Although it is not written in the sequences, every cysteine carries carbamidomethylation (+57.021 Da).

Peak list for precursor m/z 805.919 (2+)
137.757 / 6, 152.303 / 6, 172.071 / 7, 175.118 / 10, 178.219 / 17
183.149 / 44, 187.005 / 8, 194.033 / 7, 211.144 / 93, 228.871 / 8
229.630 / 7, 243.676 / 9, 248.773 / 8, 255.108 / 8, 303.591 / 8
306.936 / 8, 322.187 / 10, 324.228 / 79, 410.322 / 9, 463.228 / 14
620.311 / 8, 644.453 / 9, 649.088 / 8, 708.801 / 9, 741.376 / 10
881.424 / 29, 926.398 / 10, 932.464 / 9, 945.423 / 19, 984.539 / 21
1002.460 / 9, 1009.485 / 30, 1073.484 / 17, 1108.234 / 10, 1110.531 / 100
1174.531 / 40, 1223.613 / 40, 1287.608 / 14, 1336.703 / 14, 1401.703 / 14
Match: LPLITQNFNTM[Oxidation]FR
Est. probability: 0.99
Also possible: none in contention
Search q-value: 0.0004; From protein: Hypothetical lipoprotein (Fjoh_5006, A5F9W8); Species: Flavobacterium johnsoniae; Peptide ends: one end was not made by the enzyme; Stretches of unproven order: L1-P2, N7-M11
Explained peaks: y9-CH4SO at 1110.531, b2 at 211.144, b3 at 324.228, a2 at 183.149, y10-CH4SO at 1223.613, y9 at 1174.531, y8-CH4SO at 1009.485, y7-CH4SO at 881.424, y7 at 945.423, y8 at 1073.484, y10 at 1287.608, y11-CH4SO at 1336.703, y1 at 175.118, y2 at 322.187, y5-CH4SO at 620.311

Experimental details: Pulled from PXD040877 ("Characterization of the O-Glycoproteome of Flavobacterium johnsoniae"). The biological material was derived from Flavobacterium johnsoniae UW101. Conditions of this sample: strain: UW101; extract: SDS-PAGE gel bands, trypsin digest. Enzymatic digestion was performed using trypsin. Which instrument? Orbitrap Fusion Lumos.